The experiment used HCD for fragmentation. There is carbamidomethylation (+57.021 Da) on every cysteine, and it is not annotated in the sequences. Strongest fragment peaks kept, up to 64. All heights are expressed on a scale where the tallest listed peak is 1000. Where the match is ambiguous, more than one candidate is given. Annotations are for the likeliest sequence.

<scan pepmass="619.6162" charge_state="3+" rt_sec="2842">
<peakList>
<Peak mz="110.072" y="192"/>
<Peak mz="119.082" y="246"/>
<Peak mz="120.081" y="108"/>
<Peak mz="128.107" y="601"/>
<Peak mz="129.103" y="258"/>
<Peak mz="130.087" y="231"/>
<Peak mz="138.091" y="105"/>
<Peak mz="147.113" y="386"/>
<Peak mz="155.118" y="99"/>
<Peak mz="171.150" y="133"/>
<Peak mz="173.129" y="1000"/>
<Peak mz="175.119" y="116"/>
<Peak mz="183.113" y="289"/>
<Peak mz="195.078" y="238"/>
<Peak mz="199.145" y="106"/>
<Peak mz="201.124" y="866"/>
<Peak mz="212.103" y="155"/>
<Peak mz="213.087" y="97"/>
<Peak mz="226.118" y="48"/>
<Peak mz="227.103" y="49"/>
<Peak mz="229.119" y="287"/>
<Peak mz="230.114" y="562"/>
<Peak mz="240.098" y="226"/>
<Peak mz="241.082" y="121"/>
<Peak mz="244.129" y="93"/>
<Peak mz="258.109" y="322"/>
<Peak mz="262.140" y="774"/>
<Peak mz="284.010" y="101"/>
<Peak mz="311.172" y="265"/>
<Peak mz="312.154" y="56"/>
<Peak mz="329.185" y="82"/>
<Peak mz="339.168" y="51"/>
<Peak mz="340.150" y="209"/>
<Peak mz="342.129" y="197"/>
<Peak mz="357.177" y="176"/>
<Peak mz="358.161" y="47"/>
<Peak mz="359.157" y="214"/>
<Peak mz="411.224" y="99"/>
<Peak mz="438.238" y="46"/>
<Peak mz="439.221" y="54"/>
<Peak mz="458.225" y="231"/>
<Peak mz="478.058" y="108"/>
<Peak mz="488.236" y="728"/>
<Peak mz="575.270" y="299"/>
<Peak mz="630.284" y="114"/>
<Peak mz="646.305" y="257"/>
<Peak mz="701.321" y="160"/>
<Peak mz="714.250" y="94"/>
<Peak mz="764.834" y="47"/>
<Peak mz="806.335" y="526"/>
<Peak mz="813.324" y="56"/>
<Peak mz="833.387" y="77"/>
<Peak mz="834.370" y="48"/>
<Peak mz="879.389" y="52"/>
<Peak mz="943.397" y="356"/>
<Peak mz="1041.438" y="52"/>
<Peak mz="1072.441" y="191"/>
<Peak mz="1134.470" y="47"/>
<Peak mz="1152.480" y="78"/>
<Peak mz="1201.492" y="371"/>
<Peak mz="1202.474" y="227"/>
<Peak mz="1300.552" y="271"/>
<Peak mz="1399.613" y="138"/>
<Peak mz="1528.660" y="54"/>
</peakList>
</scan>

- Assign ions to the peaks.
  [(147.11, "y1"), (262.14, "y2"), (488.24, "y4"), (575.27, "y5"), (646.31, "y6"), (806.34, "y7"), (943.40, "y8"), (1072.44, "y9"), (1201.49, "y10"), (1300.55, "y11"), (1399.61, "y12"), (1528.66, "y13"), (764.83, "y13++"), (879.39, "y15++"), (201.12, "b2"), (329.19, "b3"), (458.23, "b4"), (129.10, "y1-H2O"), (130.09, "y1-NH3"), (244.13, "y2-H2O"), (183.11, "b2-H2O"), (311.17, "b3-H2O"), (312.15, "b3-NH3"), (173.13, "a2"), (171.15, "internal VV-CO"), (199.15, "internal VV"), (212.10, "internal TQ-H2O"), (227.10, "internal PE"), (229.12, "internal EV"), (230.11, "internal TQ"), (240.10, "internal QE-H2O"), (258.11, "internal QE"), (339.17, "internal QEV-H2O"), (340.15, "internal VEE-H2O"), (342.13, "internal PED"), (357.18, "internal QEV"), (358.16, "internal VEE"), (359.16, "internal TQE"), (110.07, "imm. H")]

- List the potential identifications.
  VTQEVVEEHCASPEDK - 99%